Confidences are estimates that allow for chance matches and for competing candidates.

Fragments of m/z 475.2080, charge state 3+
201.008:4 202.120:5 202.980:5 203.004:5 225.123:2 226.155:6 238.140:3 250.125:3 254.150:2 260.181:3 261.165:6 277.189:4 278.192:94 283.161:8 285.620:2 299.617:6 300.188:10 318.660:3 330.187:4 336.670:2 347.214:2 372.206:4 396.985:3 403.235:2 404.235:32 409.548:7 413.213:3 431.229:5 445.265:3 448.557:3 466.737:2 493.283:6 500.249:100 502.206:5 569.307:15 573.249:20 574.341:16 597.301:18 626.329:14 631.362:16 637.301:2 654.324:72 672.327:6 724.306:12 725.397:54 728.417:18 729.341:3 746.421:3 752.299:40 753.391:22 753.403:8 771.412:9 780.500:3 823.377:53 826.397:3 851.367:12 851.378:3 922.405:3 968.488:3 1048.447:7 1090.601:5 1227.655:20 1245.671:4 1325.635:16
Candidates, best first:
1) HR[+6.0201]MS[+79.9663]PGVAGS[+79.9663]PR[+6.0201] [99%]
PTMs: a heavy SILAC label on R2, phosphorylation on S4, phosphorylation on S10 and a heavy SILAC label on R12
Elemental formula: C39[13C]12H88N20O21P2S
Calculated monoisotopic mass: 1422.6031 Da
Error: -0.7 ppm
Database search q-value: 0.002
Protein's organism: Homo sapiens
Precursor neutral mass: 1422.602 Da
Peak annotations: 278.192: y2, 502.206: y4, 573.249: y5, 729.341: y7, 826.397: y8, 300.188: b2, 431.229: b3, 299.617: b4^2, 752.299: b6, 851.367: b7, 922.405: b8, 260.181: y2-H2O, 261.165: y2-NH3, 347.214: y3-H3PO4, 404.235: y4-H3PO4, 238.140: y5-H3PO4^2, 574.341: y6-H3PO4, 631.362: y7-H3PO4, 728.417: y8-H3PO4, 283.161: b2-NH3, 413.213: b3-H2O, 500.249: b4-H3PO4, 597.301: b5-H3PO4, 654.324: b6-H3PO4, 753.391: b7-H3PO4, 1048.447: b10-H3PO4, 403.235: a3, 724.306: a6, 823.377: a7, 254.150: internal-PGV

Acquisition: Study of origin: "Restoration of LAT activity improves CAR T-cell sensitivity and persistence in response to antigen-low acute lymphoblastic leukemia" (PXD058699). Material from Homo sapiens was analysed. Protein digestion was performed with trypsin. Spectrometer: Q Exactive HF-X. Fragment peaks have been charge-reduced to 1+ wherever their charge could be determined.